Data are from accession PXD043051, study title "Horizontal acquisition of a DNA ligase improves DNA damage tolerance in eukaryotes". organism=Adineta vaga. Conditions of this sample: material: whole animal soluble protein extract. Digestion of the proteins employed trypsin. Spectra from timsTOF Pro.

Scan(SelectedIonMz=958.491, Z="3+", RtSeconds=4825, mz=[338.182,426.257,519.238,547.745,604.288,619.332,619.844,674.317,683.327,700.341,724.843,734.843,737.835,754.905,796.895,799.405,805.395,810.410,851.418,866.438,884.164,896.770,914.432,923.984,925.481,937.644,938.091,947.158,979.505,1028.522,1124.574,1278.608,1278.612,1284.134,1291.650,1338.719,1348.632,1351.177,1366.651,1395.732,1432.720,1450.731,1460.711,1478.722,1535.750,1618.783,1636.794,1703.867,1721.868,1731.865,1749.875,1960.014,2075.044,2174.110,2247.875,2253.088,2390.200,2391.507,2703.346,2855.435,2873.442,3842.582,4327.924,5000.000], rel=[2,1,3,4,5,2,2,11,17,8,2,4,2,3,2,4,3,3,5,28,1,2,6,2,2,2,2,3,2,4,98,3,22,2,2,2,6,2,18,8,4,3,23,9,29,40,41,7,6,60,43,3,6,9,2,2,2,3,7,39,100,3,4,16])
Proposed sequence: AVHEEERNELASLGTLPIDVSQFYR
Confidence in the match: 99%
Explained intensity: 77%
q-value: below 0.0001
What each peak is: [(338.182, "y2"), (700.341, "y5"), (799.405, "y6"), (914.432, "y7"), (1124.574, "y9"), (619.332, "y10 2+"), (1338.719, "y11"), (1395.732, "y12"), (754.905, "y13 2+"), (2703.346, "y23"), (547.745, "b9 2+"), (604.288, "b10 2+"), (1278.608, "b11"), (683.327, "b12 2+"), (1478.722, "b13"), (1535.750, "b14"), (1636.794, "b15"), (1749.875, "b16"), (1960.014, "b18"), (2075.044, "b19"), (2174.110, "b20"), (1348.632, "b12-NH3"), (674.317, "b12-H2O 2+"), (1460.711, "b13-H2O"), (1618.783, "b15-H2O"), (1731.865, "b16-H2O"), (866.438, "b16-H2O 2+"), (1450.731, "a13"), (2873.442, "prec")]